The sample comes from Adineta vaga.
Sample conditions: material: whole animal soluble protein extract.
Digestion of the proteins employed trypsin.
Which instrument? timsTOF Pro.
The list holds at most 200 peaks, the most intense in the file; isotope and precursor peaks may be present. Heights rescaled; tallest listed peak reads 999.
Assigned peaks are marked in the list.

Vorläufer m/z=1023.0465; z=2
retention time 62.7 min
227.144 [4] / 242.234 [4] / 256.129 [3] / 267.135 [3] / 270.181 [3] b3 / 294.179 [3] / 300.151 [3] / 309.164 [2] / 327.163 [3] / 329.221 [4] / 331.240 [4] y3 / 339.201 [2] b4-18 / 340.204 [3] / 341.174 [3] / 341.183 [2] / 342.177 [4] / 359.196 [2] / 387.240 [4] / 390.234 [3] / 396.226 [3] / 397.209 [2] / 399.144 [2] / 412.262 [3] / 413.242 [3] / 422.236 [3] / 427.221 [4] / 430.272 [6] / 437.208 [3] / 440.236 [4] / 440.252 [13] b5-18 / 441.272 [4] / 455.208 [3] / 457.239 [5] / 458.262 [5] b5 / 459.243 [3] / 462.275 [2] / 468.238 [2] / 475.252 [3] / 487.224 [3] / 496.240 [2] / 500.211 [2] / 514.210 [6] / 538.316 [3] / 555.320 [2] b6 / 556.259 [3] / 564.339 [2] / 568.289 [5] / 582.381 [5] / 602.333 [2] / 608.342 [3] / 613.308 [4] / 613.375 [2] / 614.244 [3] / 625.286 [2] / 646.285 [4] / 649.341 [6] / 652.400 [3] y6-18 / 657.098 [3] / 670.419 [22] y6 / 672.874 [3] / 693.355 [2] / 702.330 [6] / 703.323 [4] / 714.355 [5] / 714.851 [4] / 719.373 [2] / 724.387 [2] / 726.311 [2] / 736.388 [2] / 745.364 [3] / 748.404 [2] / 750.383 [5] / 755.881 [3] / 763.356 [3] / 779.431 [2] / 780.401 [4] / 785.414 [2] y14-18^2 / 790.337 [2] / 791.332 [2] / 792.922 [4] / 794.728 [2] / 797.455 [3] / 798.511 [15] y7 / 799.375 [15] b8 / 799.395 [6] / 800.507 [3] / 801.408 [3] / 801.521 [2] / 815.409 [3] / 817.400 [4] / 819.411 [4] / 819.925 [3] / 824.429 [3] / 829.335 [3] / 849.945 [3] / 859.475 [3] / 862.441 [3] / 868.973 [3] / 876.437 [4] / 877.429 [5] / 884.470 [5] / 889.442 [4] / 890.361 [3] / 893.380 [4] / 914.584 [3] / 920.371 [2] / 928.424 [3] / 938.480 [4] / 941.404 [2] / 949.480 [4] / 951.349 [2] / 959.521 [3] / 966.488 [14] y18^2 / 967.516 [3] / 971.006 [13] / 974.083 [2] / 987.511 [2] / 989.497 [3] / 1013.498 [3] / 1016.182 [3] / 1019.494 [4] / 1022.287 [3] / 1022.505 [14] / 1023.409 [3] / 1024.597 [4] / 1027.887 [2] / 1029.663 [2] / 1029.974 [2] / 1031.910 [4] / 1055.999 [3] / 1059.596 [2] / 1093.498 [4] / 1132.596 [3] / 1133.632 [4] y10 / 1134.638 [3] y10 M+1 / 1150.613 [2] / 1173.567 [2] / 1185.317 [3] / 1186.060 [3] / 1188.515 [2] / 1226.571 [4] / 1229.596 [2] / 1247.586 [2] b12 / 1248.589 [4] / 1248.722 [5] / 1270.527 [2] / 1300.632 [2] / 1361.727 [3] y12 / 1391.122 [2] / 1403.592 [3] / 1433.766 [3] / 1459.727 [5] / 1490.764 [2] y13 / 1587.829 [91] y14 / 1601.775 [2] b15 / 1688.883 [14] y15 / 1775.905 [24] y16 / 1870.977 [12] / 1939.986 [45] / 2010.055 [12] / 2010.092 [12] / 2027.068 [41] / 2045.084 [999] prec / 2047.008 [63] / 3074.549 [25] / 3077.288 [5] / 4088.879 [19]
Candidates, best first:
#1 LGVSTPEDLGYDKPELALK	possible, 60%
#2 IGVSTPEDLGYDKPELALK	unlikely, 30%
The I/L forms fit the peaks equally well.